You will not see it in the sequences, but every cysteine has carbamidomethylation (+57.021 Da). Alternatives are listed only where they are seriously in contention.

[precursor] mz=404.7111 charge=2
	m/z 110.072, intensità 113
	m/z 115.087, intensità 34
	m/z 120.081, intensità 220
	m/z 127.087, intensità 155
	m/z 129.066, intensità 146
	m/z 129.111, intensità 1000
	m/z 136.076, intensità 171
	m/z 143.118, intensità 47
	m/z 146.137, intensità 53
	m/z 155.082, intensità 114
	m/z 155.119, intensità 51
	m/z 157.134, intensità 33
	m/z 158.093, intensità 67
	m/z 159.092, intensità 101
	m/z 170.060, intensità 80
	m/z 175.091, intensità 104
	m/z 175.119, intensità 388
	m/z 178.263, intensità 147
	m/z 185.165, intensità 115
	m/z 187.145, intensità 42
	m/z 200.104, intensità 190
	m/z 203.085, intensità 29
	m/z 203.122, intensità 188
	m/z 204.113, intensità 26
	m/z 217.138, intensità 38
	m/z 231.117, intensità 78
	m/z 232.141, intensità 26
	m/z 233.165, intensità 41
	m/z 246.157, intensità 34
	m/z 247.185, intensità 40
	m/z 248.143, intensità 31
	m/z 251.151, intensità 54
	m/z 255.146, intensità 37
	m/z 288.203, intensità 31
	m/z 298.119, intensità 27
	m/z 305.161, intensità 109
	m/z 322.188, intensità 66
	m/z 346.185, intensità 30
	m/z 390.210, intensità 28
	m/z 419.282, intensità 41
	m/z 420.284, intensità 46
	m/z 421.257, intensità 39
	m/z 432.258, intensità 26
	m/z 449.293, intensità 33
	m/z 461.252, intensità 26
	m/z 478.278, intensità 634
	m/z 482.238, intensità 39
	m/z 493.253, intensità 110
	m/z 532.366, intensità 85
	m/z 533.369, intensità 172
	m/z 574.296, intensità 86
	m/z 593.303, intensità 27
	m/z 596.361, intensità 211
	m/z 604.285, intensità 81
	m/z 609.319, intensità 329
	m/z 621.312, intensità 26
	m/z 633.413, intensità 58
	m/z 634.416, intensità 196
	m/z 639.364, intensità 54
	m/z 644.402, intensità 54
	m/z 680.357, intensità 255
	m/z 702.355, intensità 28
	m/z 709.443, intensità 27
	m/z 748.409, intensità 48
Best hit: GAAMGVFR (confidence 99%)
Bond coverage: 6 of 7 | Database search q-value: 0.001 | Taxon: Rhizobium etli | Observed mass: 807.408 Da | Stretches of unproven order: G1-A2
Ion assignments:
ion	m/z
y4	478.278
y1	175.119
y5	609.319
y6	680.357
imm(F)	120.081
b3	200.104
b2	129.066
y5^2	305.161
y1-NH3	158.093
y2	322.188
y3	421.257
y4-NH3	461.252

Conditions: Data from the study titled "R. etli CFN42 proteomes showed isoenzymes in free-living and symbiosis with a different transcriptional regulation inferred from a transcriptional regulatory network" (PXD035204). The sample comes from Rhizobium etli CFN 42. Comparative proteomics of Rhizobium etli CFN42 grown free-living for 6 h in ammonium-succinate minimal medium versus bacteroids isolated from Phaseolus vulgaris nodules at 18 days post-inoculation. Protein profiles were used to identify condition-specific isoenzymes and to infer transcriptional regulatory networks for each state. Recorded for this sample: strain: CFN42; material: free-living cells; setting: free-living culture; time: 6 h growth; medium: minimal medium with ammonium chloride and succinate. Cleavage enzyme: trypsin. MS2 spectra: HCD, acquired on LTQ.